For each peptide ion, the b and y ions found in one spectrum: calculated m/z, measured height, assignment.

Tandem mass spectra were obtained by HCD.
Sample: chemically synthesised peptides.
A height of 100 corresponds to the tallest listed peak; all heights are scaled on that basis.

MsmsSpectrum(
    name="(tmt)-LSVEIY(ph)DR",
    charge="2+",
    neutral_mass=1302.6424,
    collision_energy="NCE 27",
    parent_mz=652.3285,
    masses=[175.119, 290.146, 343.254, 430.286, 529.355, 533.176, 646.260, 658.397, 771.481, 874.371, 961.403, 1014.511, 1129.538],
    heights=[100, 6, 41, 12, 17, 10, 30, 36, 20, 7, 32, 6, 39],
    assignment=["y1", "y2", "b1", "b2", "b3", "y3", "y4", "b4", "b5", "y6", "y7", "b6", "b7"]
)

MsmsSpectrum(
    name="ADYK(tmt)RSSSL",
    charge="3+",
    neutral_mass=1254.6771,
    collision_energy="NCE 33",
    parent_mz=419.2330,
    masses=[132.102, 187.071, 219.134, 432.250, 453.782, 475.766, 519.282, 535.314, 549.299, 562.799, 592.827, 707.393],
    heights=[33, 11, 14, 8, 26, 6, 32, 100, 60, 54, 87, 2],
    assignment=["y1", "b2", "y2", "b5^2+", "y6^2+", "b6^2+", "b7^2+", "y7^2+", "y5", "b8^2+", "y8^2+", "b4"]
)

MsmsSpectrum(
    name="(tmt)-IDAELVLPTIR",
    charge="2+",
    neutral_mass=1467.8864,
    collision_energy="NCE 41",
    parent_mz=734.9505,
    masses=[175.119, 288.203, 343.254, 389.251, 458.281, 486.303, 529.318, 599.388, 658.361, 698.456, 771.445, 811.540, 870.513, 940.583, 983.597, 1011.620, 1126.647],
    heights=[84, 13, 29, 3, 75, 40, 18, 15, 93, 11, 100, 25, 64, 8, 21, 47, 25],
    assignment=["y1", "y2", "b1", "y3", "b2", "y4", "b3", "y5", "b4", "y6", "b5", "y7", "b6", "y8", "b7", "y9", "y10"]
)

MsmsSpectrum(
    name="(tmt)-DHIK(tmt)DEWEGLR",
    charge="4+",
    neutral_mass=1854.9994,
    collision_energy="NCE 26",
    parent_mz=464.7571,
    masses=[175.119, 241.632, 288.203, 298.174, 318.204, 330.677, 345.224, 356.547, 399.561, 458.924, 461.587, 474.267, 476.803, 482.256, 504.610, 523.609, 534.316, 561.303, 598.837, 631.341, 660.346, 687.883, 691.877, 784.909, 789.389, 904.416],
    heights=[12, 22, 3, 10, 39, 6, 56, 100, 94, 4, 29, 67, 14, 76, 39, 6, 24, 3, 67, 79, 50, 17, 17, 3, 24, 25],
    assignment=["y1", "b2^2+", "y2", "b3^2+", "b4^3+", "y5^2+", "y3", "b5^3+", "b6^3+", "y9^3+", "b7^3+", "y4", "b4^2+", "b2", "y10^3+", "b9^3+", "b5^2+", "b10^3+", "b6^2+", "y8^2+", "y5", "y9^2+", "b7^2+", "b9^2+", "y6", "y7"]
)

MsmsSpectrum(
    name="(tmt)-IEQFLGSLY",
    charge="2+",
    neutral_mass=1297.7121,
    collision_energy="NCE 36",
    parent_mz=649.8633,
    masses=[182.081, 295.165, 343.254, 472.297, 600.355, 747.424, 860.508, 917.529, 1004.561],
    heights=[10, 7, 6, 12, 60, 100, 23, 27, 27],
    assignment=["y1", "y2", "b1", "b2", "b3", "b4", "b5", "b6", "b7"]
)